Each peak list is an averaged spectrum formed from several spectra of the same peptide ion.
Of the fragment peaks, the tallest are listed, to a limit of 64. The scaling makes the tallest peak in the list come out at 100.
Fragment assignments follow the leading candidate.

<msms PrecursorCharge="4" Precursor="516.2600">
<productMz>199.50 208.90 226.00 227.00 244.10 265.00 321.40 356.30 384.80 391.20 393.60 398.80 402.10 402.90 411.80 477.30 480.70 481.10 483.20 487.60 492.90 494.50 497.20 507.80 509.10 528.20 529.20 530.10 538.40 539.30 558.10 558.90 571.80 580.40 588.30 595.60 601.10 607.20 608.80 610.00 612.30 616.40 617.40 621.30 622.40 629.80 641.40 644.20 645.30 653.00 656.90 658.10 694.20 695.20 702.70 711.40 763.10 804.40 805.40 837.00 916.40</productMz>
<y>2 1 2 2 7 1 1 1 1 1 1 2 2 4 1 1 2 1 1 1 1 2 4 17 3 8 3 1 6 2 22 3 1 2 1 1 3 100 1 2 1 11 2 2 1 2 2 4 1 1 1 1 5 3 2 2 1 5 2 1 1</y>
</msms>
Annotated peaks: 528.20 y4; 641.40 y5 +L; 804.40 y6 +Y; 402.90 y6^2+; 480.70 y8^2+ +GV; 616.40 y11^2+ +GVD; 558.10 y15^3+; 607.20 y16^3+ +F; 244.10 b2 +DQ; 494.50 b9^2+; 629.80 b12^2+ +DGV; 226.00 b2-H2O; 529.20 y4 13C; 805.40 y6 13C
Sequence: DQFFHGVGVDGVYLPFHK
Match probability: 99%
Mods: none | Chemical formula: C99H136N24O25 | Calculated mass: 2061.0108 Da | Explained intensity: 63% | Protein: NADPH:quinone oxidoreductase MdaB (mdaB, P0AEY5) | Organism: Escherichia coli | Order not shown by the fragments: D1-Q2, F4-V7, G8-V9, G11-V12, P15-K18

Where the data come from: The biological source of the sample is Escherichia coli. Ions fragmented via CID. Fragment tolerance: 0.5 m/z.